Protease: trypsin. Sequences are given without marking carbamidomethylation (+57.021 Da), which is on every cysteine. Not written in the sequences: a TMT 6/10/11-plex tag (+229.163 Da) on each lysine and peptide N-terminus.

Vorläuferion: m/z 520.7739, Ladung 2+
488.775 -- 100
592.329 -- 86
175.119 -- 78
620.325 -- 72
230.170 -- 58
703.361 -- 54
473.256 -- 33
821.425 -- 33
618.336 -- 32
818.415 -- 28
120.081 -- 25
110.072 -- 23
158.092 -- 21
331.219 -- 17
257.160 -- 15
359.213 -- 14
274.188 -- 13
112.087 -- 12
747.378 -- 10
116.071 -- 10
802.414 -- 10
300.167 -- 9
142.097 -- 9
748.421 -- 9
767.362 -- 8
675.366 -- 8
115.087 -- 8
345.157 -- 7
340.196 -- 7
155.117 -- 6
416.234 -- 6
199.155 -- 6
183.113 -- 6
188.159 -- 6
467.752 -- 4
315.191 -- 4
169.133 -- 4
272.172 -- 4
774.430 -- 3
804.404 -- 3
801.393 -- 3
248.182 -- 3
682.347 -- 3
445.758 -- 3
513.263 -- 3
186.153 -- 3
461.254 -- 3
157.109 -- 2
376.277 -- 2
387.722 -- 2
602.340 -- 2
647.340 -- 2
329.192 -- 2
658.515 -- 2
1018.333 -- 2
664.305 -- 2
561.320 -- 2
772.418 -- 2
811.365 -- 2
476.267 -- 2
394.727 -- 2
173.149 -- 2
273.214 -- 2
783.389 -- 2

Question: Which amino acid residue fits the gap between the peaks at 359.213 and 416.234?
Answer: Gap 57.021: glycine (G), residue mass 57.021.

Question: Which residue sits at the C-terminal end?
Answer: Arginine (R)

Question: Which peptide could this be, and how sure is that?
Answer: EGGFM(ox)VR (confidence 98%)

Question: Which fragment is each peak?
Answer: {"112.09": "Imm-R-NH3", "120.08": "Imm-F", "157.11": "y(1)-H2O+", "158.09": "y(1)-NH3+", "175.12": "y(1)+", "230.17": "whole tag", "257.16": "y(2)-NH3+", "274.19": "y(2)+", "331.22": "a(1)+", "359.21": "b(1)+", "416.23": "b(2)+", "473.26": "b(3)+", "488.78": "p-CH4SO++", "592.33": "a(4)+", "618.34": "y(6)-CH4SO+", "620.33": "b(4)+", "703.36": "b(5)-CH4SO+", "767.36": "b(5)+"}

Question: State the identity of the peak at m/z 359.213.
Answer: The peak at m/z 359.213 belongs to b(1)+, i.e. the first residue (E), charge 1+.

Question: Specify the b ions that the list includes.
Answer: b1, b2, b3, b4 and b5.